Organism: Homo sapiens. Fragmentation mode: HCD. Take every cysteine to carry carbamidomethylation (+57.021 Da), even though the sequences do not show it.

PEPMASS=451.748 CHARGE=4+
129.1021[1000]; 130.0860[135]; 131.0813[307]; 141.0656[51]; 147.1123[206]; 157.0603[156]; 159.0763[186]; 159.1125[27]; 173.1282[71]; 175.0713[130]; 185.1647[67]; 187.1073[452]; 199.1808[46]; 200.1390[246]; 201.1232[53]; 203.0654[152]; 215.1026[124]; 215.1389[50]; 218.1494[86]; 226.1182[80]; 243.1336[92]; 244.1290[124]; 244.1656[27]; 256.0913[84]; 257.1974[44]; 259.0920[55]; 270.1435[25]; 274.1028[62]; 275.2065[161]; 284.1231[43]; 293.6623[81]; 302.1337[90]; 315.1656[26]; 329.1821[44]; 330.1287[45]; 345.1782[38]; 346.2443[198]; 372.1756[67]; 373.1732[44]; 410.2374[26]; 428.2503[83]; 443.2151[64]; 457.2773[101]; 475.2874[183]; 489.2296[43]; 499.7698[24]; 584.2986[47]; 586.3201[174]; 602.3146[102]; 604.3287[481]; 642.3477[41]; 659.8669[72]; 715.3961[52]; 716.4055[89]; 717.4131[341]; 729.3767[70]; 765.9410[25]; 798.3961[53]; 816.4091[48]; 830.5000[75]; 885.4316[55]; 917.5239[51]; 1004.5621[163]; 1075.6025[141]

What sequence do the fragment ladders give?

Precursor (4+) at m/z 451.748: neutral mass 1802.963 Da.

Starting from water plus a proton (19.018), the y series reads from the C-terminus:
y1 147.1123: +128.0945 = K
y2 275.2065: +128.0942 = K
y3 346.2443: +71.0378 = A
y4 475.2874: +129.0431 = E
y5 604.3287: +129.0413 = E
y6 717.4131: +113.0844 = L/I
y7 830.5000: +113.0869 = L/I
y8 917.5239: +87.0239 = S
y9 1004.5621: +87.0382 = S
y10 1075.6025: +71.0404 = A
Gap from the last y ion to MH+: 728.37 = unidentified residues

The b ions, taken from the N-terminus, build up from a proton (1.007):
b2 159.0763: +158.0690 = maybe A + S, or G + T; order not shown
b3 274.1028: +115.0265 = D
b4 373.1732: +99.0704 = V
b? 729.3767: +356.2035 = unidentified residues

The steps fix (158.0690 Da)DV(356.2035 Da)ASSLLEEAKK, where a mass stands for residues that they leave open. Any L could be I.

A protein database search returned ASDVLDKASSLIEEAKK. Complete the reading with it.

158.0690 = AS (calculated 158.069)
356.2035 = LDK (calculated 356.206)
Calculated mass 1802.963 Da; observed 1802.963 Da.

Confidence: very strong, 99%
Identified fragments:
| m/z | ion |
|---|---|
| 129.1021 | y1-18 |
| 130.0860 | y1-17 |
| 131.0813 | a2 |
| 141.0656 | b2-18 |
| 147.1123 | y1 |
| 157.0603 | int SS-18 |
| 159.0763 | b2 |
| 173.1282 | int SL-28 |
| 175.0713 | int SS |
| 187.1073 | int DV-28 |
| 200.1390 | int KA |
| 201.1232 | int SL |
| 203.0654 | int SD |
| 215.1026 | int DV |
| 215.1389 | int IE-28 |
| 243.1336 | int IE |
| 244.1290 | int DK |
| 256.0913 | b3-18 |
| 257.1974 | y2-18 |
| 259.0920 | int EE |
| 274.1028 | b3 |
| 275.2065 | y2 |
| 284.1231 | int SDV-18 |
| 293.6623 | y5-18^2 |
| 302.1337 | int SDV |
| 315.1656 | int DKA |
| 329.1821 | int EAK |
| 330.1287 | int EEA |
| 345.1782 | a4 |
| 346.2443 | y3 |
| 372.1756 | int IEE |
| 373.1732 | b4 |
| 428.2503 | int LDKA |
| 443.2151 | int DVLD |
| 457.2773 | y4-18 |
| 475.2874 | y4 |
| 586.3201 | y5-18 |
| 604.3287 | y5 |
| 659.8669 | y12^2 |
| 716.4055 | y13^2 |
| 717.4131 | y6 |
| 729.3767 | b7 |
| 765.9410 | y14^2 |
| 830.5000 | y7 |
| 917.5239 | y8 |
| 1004.5621 | y9 |
| 1075.6025 | y10 |